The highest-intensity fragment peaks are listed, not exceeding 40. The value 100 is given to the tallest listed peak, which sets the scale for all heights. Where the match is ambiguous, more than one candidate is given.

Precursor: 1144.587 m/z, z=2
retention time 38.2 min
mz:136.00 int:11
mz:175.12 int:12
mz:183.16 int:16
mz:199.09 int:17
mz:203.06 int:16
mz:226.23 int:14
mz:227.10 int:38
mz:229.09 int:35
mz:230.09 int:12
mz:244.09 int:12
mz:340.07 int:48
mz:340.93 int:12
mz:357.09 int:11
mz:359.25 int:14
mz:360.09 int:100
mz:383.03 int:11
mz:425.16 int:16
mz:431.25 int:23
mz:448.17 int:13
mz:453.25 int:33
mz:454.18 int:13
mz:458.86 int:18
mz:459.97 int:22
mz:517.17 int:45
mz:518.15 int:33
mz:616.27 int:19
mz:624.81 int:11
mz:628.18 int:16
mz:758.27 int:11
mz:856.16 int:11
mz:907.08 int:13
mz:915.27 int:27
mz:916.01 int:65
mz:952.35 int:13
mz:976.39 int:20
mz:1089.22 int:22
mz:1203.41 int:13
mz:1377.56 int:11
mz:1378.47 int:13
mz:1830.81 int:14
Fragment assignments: {"b3": 360.09, "y5": 517.17, "b2": 229.09, "y17^2": 915.27, "a4": 431.25, "y10": 1089.22, "y4": 459.97, "y9": 976.39, "y6": 616.27, "b4": 458.86, "y11": 1203.41, "y1": 175.12, "y13": 1377.56}
Putative peptide: IDMVPELLSSNLC(cam)SLVGGVER (confidence 99%)
Modified residues: carbamidomethylation on C13
Calculated mass: 2287.1552 Da
Bond coverage: 11 of 20
Observed mass: 2287.159 Da
Stretches of unproven order: I1-D2, P5-L8, C13-L15, G18-E20

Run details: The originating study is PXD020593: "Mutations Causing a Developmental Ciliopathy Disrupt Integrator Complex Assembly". The study's record names Drosophila melanogaster and Homo sapiens. Proteins were proteolysed with trypsin. The experiment used Orbitrap Fusion as its mass spectrometer. Fragment tolerance: 0.5 m/z.